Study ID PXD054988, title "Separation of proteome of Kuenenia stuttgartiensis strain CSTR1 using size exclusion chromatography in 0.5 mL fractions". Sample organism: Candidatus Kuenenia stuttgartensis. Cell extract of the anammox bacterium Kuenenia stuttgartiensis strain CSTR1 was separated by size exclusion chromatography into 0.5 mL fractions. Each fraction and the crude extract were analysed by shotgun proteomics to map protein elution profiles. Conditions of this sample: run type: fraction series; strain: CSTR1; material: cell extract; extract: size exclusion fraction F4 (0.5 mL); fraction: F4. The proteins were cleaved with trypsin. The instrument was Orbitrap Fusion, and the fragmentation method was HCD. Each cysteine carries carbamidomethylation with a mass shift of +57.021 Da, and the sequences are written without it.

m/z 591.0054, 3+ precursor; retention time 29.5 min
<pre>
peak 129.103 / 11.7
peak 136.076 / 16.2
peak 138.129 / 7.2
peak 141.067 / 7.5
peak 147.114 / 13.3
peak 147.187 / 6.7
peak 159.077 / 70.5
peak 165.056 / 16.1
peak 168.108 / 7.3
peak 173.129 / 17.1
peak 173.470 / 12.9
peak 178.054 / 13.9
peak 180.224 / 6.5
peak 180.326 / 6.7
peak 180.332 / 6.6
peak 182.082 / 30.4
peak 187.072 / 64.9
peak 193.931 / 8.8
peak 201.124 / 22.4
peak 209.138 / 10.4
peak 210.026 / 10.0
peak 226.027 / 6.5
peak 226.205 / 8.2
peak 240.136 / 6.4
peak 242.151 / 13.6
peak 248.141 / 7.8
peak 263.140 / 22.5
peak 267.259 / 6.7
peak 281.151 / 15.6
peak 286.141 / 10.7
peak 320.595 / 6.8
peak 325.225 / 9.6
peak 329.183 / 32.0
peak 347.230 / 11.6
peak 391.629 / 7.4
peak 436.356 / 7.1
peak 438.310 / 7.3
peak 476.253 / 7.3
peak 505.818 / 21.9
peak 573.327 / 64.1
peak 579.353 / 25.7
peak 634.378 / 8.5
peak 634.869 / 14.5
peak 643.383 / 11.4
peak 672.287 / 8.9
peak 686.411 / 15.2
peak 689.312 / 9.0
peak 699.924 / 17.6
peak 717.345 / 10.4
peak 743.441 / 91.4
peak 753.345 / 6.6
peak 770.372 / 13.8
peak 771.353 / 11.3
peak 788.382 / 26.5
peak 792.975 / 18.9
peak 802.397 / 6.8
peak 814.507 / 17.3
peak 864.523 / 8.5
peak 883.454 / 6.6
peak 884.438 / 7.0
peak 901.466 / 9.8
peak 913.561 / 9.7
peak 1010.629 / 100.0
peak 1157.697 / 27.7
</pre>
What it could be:
#1 DAVSLQFPVKIPESLK	99%
Modified residues: none | Formula: C82H135N19O24 | Calculated monoisotopic mass: 1769.9927 Da | Precursor mass error: +0.9 ppm | Bonds covered: 11 of 15 | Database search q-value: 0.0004
Annotated peaks: 1010.629: y(9) | 743.441: y(13) 2+ | 159.077: a(2) | 187.072: b(2) | 573.327: y(5) | 329.183: int. SLQ | 1157.697: y(10) | 579.353: y(10) 2+ | 201.124: int. SL | 505.818: y(9) 2+ | 792.975: y(14) 2+ | 699.924: y(12) 2+ | 814.507: y(7) | 173.129: int. SL-CO | 686.411: y(6) | 634.869: y(11)-NH3 2+ | 242.151: int. LQ | 147.114: y(1) | 129.103: y(1)-H2O | 347.230: y(3) | 643.383: y(11) 2+ | 286.141: b(3) | 325.225: int. PVK | 634.378: y(11)-H2O 2+ | 476.253: int. SLQF | 438.310: int. PVKI